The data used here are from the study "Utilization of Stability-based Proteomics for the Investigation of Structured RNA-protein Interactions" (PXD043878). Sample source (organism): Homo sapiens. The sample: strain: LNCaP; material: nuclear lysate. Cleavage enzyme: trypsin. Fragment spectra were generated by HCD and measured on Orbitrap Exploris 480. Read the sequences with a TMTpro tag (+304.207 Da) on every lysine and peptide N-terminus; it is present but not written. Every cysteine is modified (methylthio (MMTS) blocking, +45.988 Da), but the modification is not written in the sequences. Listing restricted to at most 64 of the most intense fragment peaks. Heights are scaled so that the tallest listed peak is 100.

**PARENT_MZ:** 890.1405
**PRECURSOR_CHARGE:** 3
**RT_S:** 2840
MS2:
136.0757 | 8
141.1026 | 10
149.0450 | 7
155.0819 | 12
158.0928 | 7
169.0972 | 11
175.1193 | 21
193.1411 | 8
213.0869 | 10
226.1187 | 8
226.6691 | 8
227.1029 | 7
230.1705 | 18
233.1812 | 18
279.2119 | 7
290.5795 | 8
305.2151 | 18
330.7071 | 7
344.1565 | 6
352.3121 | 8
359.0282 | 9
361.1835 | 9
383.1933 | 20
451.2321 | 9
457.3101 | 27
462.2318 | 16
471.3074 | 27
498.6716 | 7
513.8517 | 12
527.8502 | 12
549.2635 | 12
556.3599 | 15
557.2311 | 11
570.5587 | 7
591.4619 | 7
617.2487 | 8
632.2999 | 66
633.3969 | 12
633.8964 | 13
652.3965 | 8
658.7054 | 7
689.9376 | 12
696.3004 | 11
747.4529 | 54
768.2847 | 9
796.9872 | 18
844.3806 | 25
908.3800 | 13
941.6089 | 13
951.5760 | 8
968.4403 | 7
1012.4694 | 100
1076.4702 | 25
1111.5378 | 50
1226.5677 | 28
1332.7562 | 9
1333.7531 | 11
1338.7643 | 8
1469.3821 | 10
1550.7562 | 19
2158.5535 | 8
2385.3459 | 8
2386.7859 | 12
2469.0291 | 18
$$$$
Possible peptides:
#1 KGFIGPGIDVPAPDM(+15.99)STGER (confidence 99%)
Calculated mass: 2667.4187 Da
Mass error: -7.1 ppm
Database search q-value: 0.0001
Organism: Homo sapiens
Identified fragments:
y_1-NH3: 158.0928
y_1: 175.1193
cleaved tag: 305.2151
y_3-NH3: 344.1565
y_3: 361.1835
internal PGID: 383.1933
y_4: 462.2318
b_3++: 471.3074
b_4++: 527.8502
y_5: 549.2635
b_5++: 556.3599
y_6-CH4SO: 632.2999
b_7++: 633.3969
b_7++ M+1: 633.8964
b_8++: 689.9376
y_6: 696.3004
b_9++: 747.4529
b_10++: 796.9872
y_8-CH4SO: 844.3806
y_8: 908.3800
b_3: 941.6089
y_10-CH4SO: 1012.4694
y_10: 1076.4702
y_11-CH4SO: 1111.5378
y_12-CH4SO: 1226.5677
y_16-CH4SO: 1550.7562